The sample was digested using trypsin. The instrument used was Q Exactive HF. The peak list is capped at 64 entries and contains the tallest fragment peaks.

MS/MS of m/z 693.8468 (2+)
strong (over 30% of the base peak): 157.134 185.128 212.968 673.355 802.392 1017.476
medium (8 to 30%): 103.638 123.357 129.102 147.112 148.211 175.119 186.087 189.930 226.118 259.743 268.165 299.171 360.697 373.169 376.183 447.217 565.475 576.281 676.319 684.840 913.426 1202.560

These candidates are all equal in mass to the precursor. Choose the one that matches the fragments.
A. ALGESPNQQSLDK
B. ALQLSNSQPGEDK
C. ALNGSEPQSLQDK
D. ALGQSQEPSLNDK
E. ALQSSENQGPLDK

D, peptide ALGQSQEPSLNDK. Ion types: b and y; matched: 3 for A, 3 for B, 4 for C, 7 for D and 3 for E.

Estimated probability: 99%
Fragment annotation: 129.102 y1-H2O, 147.112 y1, 157.134 a2, 185.128 b2, 186.087 int. GQ, 299.171 int. LGQ, 376.183 y3, 673.355 y6, 684.840 parent-H2O 2+, 802.392 y7, 913.426 y8-NH3, 1017.476 y9, 1202.560 y11